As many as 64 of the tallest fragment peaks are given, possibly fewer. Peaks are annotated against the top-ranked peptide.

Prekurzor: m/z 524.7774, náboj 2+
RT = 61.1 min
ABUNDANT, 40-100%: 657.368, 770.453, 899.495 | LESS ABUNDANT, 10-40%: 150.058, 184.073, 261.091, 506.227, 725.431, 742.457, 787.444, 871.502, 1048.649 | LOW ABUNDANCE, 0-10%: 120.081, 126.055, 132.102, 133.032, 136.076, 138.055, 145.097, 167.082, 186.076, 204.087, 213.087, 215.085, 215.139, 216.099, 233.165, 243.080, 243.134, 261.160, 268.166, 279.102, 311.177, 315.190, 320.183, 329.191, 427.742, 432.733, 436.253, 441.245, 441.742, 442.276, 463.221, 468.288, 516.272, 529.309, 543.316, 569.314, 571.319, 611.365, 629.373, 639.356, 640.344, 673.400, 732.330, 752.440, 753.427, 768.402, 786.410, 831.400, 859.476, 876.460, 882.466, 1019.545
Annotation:
m/z 150.058: y1
m/z 279.102: y2
m/z 876.460: y7
m/z 329.191: b3
m/z 442.276: b4
m/z 529.309: b5
m/z 657.368: b6
m/z 770.453: b7
m/z 899.495: b8
m/z 261.091: y2-H2O
m/z 639.356: b6-H2O
m/z 640.344: b6-NH3
m/z 320.183: b6-H2O 2+
m/z 752.440: b7-H2O
m/z 753.427: b7-NH3
m/z 882.466: b8-NH3
m/z 441.245: b8-H2O 2+
m/z 441.742: b8-NH3 2+
m/z 145.097: a2
m/z 629.373: a6
m/z 742.457: a7
m/z 871.502: a8
m/z 215.139: LE-CO internal
m/z 216.099: SQ internal
m/z 243.134: LE internal
Best hit: TARISQLEM
Confidence: 99%
Next best: none
Molecular formula: C43H77N13O15S; Error: +1.9 ppm; Matched intensity: 70%; Cleavages seen: 7 of 8; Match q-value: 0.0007; Protein's organism: Homo sapiens

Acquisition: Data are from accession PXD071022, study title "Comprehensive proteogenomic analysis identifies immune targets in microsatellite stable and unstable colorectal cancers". The sample material stems from Homo sapiens. Recorded for this sample: material: primary tumor tissue (colon); clinical group: colorectal adenocarcinoma; extract: HLA class I peptides (W6/32 immunoprecipitation). Protease digestion: not performed. Data were collected on Orbitrap Ascend.